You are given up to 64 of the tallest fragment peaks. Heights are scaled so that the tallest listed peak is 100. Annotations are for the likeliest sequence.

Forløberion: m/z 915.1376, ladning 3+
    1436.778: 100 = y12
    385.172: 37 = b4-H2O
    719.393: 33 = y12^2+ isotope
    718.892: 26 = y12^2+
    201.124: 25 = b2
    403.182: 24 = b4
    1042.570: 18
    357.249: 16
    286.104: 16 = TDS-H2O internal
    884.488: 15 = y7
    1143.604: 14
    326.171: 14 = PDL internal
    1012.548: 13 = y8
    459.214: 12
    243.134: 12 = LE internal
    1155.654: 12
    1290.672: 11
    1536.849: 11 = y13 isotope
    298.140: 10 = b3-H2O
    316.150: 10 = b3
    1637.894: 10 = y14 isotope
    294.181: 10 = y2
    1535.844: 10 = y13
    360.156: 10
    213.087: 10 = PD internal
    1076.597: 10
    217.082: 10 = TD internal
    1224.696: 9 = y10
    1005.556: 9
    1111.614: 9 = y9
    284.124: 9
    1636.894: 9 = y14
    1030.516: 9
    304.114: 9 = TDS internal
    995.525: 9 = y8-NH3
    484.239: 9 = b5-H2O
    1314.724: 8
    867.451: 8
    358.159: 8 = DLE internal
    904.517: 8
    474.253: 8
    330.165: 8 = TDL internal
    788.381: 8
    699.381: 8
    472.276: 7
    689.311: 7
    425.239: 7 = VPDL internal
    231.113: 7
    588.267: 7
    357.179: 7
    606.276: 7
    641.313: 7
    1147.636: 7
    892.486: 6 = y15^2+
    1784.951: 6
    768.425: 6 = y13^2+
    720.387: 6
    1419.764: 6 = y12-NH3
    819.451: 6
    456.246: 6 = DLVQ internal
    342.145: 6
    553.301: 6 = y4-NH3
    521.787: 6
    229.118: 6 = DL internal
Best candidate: VTDSVTDLEFTVPDLVQGKEYLFK
Match confidence: 0.99
Modified residues: none
Formula: C126H195N27O41
Monoisotopic mass: 2742.4004 Da
Backbone bonds with an ion: 12 of 23
Another precursor seems to contribute: GIIRPGTAFELLEAQAATGYVIDPIK/3 at m/z 915.17, with y3 357.249, y4 472.276, y8 904.517, y9 1005.556, b10 1042.570, y10 1076.597, y11 1147.636, b11 1155.654

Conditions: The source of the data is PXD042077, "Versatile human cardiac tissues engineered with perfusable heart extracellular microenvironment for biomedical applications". Material from Sus scrofa domesticus was analysed. Decellularized porcine heart extracellular matrix (HEM) hydrogel, used as a scaffold for engineered human cardiac tissues, was profiled by bottom-up proteomics. The design tests reproducibility across production batches from one donor (A#1–A#3) and across different donor hearts (A, B, C). The sample: material: decellularized heart extracellular matrix hydrogel. The enzyme used for digestion was trypsin. Instrument used: Q Exactive HF. Fragmentation used: HCD.